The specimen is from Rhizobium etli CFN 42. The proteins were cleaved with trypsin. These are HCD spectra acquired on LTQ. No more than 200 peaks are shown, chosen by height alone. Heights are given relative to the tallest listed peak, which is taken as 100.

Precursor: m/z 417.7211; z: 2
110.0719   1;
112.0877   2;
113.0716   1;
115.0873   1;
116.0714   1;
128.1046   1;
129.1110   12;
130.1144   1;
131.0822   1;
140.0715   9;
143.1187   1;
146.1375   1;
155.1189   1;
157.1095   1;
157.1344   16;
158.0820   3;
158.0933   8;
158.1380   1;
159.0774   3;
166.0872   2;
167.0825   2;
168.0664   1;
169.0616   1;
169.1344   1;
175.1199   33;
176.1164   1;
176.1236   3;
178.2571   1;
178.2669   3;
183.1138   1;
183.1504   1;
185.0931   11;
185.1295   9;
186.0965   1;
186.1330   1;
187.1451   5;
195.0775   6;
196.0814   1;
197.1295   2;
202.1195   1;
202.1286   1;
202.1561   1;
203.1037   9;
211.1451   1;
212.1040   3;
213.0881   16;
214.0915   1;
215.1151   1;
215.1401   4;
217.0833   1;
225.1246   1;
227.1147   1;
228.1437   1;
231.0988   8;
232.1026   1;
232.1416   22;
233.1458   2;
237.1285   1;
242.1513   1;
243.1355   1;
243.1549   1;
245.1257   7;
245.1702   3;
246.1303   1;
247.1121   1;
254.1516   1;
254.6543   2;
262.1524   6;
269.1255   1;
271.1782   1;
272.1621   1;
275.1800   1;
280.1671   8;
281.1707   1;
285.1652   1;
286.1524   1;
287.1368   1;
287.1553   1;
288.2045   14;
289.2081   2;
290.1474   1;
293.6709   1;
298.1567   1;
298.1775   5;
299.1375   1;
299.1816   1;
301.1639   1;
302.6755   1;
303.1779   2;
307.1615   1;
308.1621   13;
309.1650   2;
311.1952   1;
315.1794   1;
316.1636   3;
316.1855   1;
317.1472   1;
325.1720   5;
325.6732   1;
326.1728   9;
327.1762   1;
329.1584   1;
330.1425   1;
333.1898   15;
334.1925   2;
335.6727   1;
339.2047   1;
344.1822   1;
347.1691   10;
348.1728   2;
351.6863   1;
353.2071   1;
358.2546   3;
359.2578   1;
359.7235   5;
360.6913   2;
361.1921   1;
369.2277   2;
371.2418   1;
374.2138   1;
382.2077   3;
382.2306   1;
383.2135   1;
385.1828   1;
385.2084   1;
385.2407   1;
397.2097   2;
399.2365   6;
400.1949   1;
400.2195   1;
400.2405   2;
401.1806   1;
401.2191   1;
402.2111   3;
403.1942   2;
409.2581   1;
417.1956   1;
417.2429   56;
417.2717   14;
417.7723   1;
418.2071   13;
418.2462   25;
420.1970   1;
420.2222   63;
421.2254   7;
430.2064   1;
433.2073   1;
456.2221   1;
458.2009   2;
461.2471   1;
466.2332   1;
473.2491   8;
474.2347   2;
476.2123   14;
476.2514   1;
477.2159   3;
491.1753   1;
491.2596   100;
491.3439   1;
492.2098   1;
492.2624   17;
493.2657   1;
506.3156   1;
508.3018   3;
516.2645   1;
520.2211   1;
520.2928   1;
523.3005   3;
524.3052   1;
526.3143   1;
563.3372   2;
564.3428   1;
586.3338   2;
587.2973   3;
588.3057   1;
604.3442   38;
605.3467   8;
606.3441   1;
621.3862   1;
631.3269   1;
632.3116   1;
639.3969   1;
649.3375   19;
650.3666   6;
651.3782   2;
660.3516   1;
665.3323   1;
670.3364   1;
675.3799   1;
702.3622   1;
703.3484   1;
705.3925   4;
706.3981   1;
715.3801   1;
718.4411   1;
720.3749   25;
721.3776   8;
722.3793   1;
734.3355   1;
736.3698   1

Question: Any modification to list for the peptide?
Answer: None.

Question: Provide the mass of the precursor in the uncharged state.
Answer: Applying (m/z − 1.00728) × 2 yields 833.428 Da.

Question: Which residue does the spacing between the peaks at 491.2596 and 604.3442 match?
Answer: The residue matching the gap of 113.0846 is leucine or isoleucine (L/I), residue mass 113.0841.

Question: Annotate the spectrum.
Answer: y1 +R = 175.1199, y2 +S = 262.1524, y3 +A = 333.1898, y4 +S = 420.2222, y5 +A = 491.2596, y6 +I = 604.3442, y6++ = 302.6755, y7 +T = 705.3925, b2 +ET = 231.0988, b3 +I = 344.1822, y1-H2O = 157.1095, y1-NH3 = 158.0933, y2-NH3 = 245.1257, y3-H2O = 315.1794, y3-NH3 = 316.1636, y4-H2O = 402.2111, y4-NH3 = 403.1942, y5-H2O = 473.2491, y5-NH3 = 474.2347, y5-H2O++ = 237.1285, y6-H2O = 586.3338, y6-H2O++ = 293.6709, b2-H2O = 213.0881, b3-H2O = 326.1728, b4-H2O = 397.2097, a2 = 203.1037, internal-AS-CO = 131.0822, internal-IA-CO = 157.1344, internal-AS = 159.0774, internal-IA = 185.1295, internal-TI-CO = 187.1451, internal-TI-H2O = 197.1295, internal-TI = 215.1401, internal-IAS-H2O = 254.1516, internal-IAS = 272.1621, internal-ASAS = 317.1472, Imm-R-NH3 = 112.0877, internal-IA-CO M+1 = 158.1380, y1 M+1 = 176.1236, internal-IA M+1 = 186.1330, b2-H2O M+1 = 214.0915, b2 M+1 = 232.1026, y2-NH3 M+1 = 246.1303, b3-H2O M+1 = 327.1762, y3 M+1 = 334.1925, y4 M+1 = 421.2254, y5 M+1 = 492.2624, y5 M+2 = 493.2657, y6 M+1 = 605.3467, y7 M+1 = 706.3981

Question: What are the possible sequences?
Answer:
- ETIASASR (prob. 0.99)
Further peaks fit a co-eluting peptide: VM[+15.9949]AM[+15.9949]PPR, 2+, precursor 417.21. Ions: b2 = 247.1121, y3 = 369.2277, y4 = 516.2645, y5 = 587.2973, y6 = 734.3355